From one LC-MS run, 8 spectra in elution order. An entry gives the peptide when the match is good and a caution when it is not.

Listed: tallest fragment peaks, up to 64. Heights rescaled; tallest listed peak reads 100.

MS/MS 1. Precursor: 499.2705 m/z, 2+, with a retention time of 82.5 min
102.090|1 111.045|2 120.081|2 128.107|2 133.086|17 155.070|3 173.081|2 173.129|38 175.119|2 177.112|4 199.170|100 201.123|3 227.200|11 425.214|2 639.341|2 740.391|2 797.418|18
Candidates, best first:
  SIGTTLSYR: 99%
Precursor error: +2.4 ppm
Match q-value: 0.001
Ion assignments: 175.119 y1, 425.214 y3, 639.341 y5, 740.391 y6, 797.418 y7, 201.123 b2, 173.129 a2

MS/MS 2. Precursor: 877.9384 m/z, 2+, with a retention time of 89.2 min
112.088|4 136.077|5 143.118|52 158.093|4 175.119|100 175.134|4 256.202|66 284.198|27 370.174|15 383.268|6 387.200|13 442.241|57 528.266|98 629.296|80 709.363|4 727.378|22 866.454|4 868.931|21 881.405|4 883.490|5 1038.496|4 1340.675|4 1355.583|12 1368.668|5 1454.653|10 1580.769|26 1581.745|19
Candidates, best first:
  [Carbamidomethyl]-LLVDSDGDRPSGVPDR: 70%
Ion assignments: 175.119 y1, 387.200 y3, 727.378 y7, 442.241 y8(2+), 528.266 y10(2+), 629.296 y12(2+), 284.198 b2, 383.268 b3, 1368.668 b13, 1580.769 b15, 158.093 y1-17, 370.174 y3-17, 709.363 y7-18, 866.454 y8-17, 1038.496 y10-17, 1355.583 y13-17, 1454.653 y14-17, 143.118 a1, 256.202 a2, 868.931 parent-18(2+), 112.088 immonium R-17

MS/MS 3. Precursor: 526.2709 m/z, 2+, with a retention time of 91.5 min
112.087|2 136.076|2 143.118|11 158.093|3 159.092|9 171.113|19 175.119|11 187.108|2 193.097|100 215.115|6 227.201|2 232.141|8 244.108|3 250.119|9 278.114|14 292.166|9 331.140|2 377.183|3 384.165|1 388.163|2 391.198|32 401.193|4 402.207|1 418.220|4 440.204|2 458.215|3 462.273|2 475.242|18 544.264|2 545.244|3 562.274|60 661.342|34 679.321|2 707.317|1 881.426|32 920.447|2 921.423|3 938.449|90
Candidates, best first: no reliable match

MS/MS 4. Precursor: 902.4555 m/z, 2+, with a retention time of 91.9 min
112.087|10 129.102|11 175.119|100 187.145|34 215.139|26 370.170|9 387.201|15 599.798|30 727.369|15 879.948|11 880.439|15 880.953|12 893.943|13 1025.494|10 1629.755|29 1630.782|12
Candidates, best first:
  TLIYDNSNRPSGVPDR: 90%
Precursor error: +2.9 ppm
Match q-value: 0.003
Ion assignments: 175.119 y1, 387.201 y3, 727.369 y7, 599.798 y11(2+), 215.139 b2, 370.170 y3-17, 187.145 a2, 893.943 parent-17(2+), 112.087 immonium R-17

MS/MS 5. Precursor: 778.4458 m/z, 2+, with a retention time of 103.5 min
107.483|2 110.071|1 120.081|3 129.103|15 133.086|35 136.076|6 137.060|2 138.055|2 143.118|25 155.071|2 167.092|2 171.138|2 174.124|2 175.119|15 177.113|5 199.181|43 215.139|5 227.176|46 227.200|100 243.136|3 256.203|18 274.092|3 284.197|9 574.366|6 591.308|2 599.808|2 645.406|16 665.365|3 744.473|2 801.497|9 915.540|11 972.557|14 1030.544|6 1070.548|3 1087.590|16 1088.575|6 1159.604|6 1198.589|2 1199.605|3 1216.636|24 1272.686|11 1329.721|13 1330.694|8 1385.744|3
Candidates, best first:
  ILIEDGNGVATLK[Carbamidomethyl]R: 70%
Ion assignments: 175.119 y1, 574.366 y4, 645.406 y5, 744.473 y6, 801.497 y7, 915.540 y8, 972.557 y9, 1087.590 y10, 1216.636 y11, 1329.721 y12, 665.365 y12(2+), 227.176 b2, 1070.548 y10-17, 1199.605 y11-17, 599.808 y11-18(2+), 199.181 a2, 215.139 int TL, 243.136 int IE

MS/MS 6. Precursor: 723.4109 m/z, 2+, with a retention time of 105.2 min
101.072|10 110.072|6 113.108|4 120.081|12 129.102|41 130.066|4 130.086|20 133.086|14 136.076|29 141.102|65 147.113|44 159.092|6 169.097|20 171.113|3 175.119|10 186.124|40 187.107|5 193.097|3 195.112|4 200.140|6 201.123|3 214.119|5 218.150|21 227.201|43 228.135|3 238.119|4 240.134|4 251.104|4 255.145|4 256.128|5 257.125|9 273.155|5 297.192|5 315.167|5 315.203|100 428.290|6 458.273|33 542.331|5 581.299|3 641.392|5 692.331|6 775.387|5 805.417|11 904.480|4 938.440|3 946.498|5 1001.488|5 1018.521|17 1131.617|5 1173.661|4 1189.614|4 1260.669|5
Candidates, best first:
  K[Carbamidomethyl]SYQQIVNIPAK: 60%
  [Carbamidomethyl]-KSYQQIVNIPAK: 25%
Ion assignments (top candidate): 147.113 y1, 218.150 y2, 315.203 y3, 428.290 y4, 542.331 y5, 641.392 y6, 1173.661 y10, 273.155 b2, 692.331 b5, 805.417 b6, 904.480 b7, 1018.521 b8, 1131.617 b9, 129.102 y1-18, 130.086 y1-17, 200.140 y2-18, 201.123 y2-17, 297.192 y3-18, 255.145 b2-18, 256.128 b2-17, 1001.488 b8-17, 141.102 int PA-28, 169.097 int PA, 186.124 int VN-28, 214.119 int VN, 228.135 int NI, 251.104 int SY, 257.125 int QQ, 101.072 immonium Q, 136.076 immonium Y

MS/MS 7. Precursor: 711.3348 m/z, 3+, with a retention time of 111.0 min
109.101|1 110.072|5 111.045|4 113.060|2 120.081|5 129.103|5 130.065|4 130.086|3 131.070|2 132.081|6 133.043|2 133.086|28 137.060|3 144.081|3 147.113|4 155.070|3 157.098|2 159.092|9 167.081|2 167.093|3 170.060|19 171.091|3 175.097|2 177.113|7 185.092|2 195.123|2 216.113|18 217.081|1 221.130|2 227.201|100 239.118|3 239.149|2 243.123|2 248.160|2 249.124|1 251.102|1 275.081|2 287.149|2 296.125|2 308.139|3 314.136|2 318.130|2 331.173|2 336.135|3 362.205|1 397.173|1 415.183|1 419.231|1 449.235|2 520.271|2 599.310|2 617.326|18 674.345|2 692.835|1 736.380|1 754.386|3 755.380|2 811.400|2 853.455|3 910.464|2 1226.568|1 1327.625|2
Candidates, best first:
  WPSETFTC[Carbamidomethyl]NVVH[Carbamidomethyl]PASNTK: 30%
  [Carbamidomethyl]-WPSETFTC[Carbamidomethyl]NVVHPASNTK: 15%
  WPSE[Carbamidomethyl]TFTC[Carbamidomethyl]NVVHPASNTK: 15%
Ion assignments (top candidate): 147.113 y1, 248.160 y2, 362.205 y3, 449.235 y4, 520.271 y5, 617.326 y6, 811.400 y7, 910.464 y8, 692.835 y12(2+), 129.103 y1-18, 130.086 y1-17, 216.113 y4-18(2+), 599.310 y6-18, 296.125 int PSE-18, 314.136 int PSE, 318.130 int SET, 415.183 int PSET, 110.072 immonium H, 120.081 immonium F, 133.043 immonium C(cam), 159.092 immonium W

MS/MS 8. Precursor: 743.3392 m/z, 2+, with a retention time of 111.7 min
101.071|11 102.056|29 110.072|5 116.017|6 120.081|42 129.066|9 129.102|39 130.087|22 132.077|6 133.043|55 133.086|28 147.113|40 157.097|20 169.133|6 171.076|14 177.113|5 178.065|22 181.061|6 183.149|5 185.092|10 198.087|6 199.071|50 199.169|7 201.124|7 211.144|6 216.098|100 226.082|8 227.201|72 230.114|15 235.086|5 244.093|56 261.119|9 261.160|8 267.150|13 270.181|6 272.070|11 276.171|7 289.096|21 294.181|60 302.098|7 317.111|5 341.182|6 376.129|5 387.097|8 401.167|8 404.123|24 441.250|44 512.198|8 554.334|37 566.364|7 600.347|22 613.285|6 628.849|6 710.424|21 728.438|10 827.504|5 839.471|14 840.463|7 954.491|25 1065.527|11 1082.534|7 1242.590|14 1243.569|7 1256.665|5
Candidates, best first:
  GE[Carbamidomethyl]C[Carbamidomethyl]QDEGVLFFK: 35%
  [Carbamidomethyl]-GEC[Carbamidomethyl]QDEGVLFFK: 35%
Ion assignments (top candidate): 147.113 y1, 294.181 y2, 441.250 y3, 554.334 y4, 710.424 y6, 839.471 y7, 954.491 y8, 1242.590 y10, 244.093 b2, 404.123 b3, 129.102 y1-18, 130.087 y1-17, 276.171 y2-18, 1065.527 y9-17, 613.285 y10-17(2+), 226.082 b2-18, 216.098 a2, 376.129 a3, 157.097 int GV, 261.160 int LF, 270.181 int GVL, 289.096 int C[Carbamidomethyl]Q, 302.098 int DEG, 401.167 int DEGV, 101.071 immonium Q, 102.056 immonium E, 120.081 immonium F, 133.043 immonium C(cam)

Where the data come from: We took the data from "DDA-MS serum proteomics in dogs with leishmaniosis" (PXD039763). The sample was prepared from Canis lupus familiaris. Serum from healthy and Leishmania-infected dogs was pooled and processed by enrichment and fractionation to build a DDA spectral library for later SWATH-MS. Pooled serum digested with trypsin, optionally ProteoMiner-enriched or SCX-fractionated (100, 200, 400 mM NH4HCO3); iRT peptides added; nanoLC 120 min gradient, Q Exactive Plus DDA Top10. Conditions of this sample: material: serum; extract: SCX elution 100 mM NH4HCO3. The peptides result from digestion with trypsin.